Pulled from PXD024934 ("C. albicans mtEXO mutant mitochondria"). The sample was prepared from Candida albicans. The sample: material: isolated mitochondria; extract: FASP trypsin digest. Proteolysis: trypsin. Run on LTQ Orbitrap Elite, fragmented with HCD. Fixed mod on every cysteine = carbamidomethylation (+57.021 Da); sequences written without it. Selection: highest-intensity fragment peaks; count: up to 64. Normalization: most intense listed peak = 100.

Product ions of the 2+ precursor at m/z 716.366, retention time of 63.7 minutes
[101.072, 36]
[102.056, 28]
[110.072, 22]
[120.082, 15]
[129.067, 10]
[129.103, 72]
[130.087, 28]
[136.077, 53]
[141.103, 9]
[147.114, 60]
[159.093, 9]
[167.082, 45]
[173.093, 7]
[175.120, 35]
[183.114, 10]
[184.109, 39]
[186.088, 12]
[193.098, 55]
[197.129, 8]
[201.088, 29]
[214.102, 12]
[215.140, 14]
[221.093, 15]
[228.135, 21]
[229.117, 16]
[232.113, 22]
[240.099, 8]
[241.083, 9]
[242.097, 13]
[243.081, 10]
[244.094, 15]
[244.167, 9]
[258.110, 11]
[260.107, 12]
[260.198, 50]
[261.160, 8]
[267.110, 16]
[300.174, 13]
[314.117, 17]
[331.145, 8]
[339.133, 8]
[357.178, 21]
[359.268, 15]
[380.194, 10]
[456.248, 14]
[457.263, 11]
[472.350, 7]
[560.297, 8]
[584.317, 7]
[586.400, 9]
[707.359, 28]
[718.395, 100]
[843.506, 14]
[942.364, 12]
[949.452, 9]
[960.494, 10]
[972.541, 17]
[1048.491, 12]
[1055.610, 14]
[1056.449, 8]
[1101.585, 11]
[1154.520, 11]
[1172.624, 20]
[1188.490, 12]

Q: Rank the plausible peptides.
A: QMAEEQENLVLK
Reliability: firm

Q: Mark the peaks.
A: 147.114 -> y1 +K | 260.198 -> y2 +L | 359.268 -> y3 +V | 472.350 -> y4 +L | 586.400 -> y5 +N | 843.506 -> y7 +QE | 972.541 -> y8 +E | 1101.585 -> y9 +E | 1172.624 -> y10 +A | 260.107 -> b2 +QM | 331.145 -> b3 +A | 129.103 -> y1-H2O | 130.087 -> y1-NH3 | 242.097 -> b2-H2O | 243.081 -> b2-NH3 | 314.117 -> b3-NH3 | 942.364 -> b8-H2O | 1154.520 -> b10-H2O | 101.072 -> a1 | 232.113 -> a2 | 707.359 -> precursor-H2O++ | 357.178 -> int(ENL) | 456.248 -> int(ENLV) | 102.056 -> imm(E)

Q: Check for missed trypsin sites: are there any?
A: The peptide contains none.

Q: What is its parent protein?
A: Plasma membrane ATPase 1 (PMA1, P28877), residues 81 to 92; it is shared, with other genes numbering 1.